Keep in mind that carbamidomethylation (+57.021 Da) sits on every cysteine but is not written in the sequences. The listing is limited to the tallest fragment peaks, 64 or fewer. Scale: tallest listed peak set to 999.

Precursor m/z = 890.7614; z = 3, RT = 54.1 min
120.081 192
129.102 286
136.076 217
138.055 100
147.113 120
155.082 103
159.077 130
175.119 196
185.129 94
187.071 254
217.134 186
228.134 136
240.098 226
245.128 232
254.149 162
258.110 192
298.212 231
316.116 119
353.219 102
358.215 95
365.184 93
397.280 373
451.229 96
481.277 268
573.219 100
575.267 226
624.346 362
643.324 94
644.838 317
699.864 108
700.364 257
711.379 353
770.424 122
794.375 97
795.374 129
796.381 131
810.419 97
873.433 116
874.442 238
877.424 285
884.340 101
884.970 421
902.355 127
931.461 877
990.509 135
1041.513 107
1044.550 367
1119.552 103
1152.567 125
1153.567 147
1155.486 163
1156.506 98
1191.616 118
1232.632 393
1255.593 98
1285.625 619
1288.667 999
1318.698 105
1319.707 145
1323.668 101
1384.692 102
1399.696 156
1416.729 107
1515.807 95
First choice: GEEQEGGSQPGVVQPFLGYSPSGHVK (confidence 99%)
Modified residues: none | Formula: C117H176N32O40 | Calculated monoisotopic mass: 2669.2722 Da | Mass error: -3.7 ppm | Intensity explained: 64% | Bonds covered: 14 of 25 | Precursor neutral mass: 2669.262 Da
Peak identities:
120.081 192 F immonium
129.102 286 y1-H2O
136.076 217 Y immonium
138.055 100 none
147.113 120 y1
155.082 103 internal-PG
159.077 130 a2
175.119 196 none
185.129 94 none
187.071 254 b2
217.134 186 internal-PF-CO
228.134 136 internal-VQ
240.098 226 internal-EQ-H2O
245.128 232 internal-PF
254.149 162 internal-PGV
258.110 192 internal-EQ
298.212 231 none
316.116 119 b3
353.219 102 internal-PGVV
358.215 95 internal-PFL
365.184 93 none
397.280 373 none
451.229 96 none
481.277 268 internal-PGVVQ
573.219 100 b5
575.267 226 none
624.346 362 y6
643.324 94 none
644.838 317 y12++
699.864 108 y13-H2O++
700.364 257 y13-NH3++
711.379 353 y7
770.424 122 none
794.375 97 none
795.374 129 none
796.381 131 none
810.419 97 none
873.433 116 none
874.442 238 y8
877.424 285 none
884.340 101 b9-H2O
884.970 421 y17++
902.355 127 b9
931.461 877 y9
990.509 135 none
1041.513 107 none
1044.550 367 y10
1119.552 103 none
1152.567 125 none
1153.567 147 none
1155.486 163 b12
1156.506 98 none
1191.616 118 y11
1232.632 393 none
1255.593 98 none
1285.625 619 none
1288.667 999 y12
1318.698 105 none
1319.707 145 none
1323.668 101 none
1384.692 102 none
1399.696 156 y13-NH3
1416.729 107 y13
1515.807 95 y14

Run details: Enzymatic digestion was performed using trypsin. Fragmented by HCD.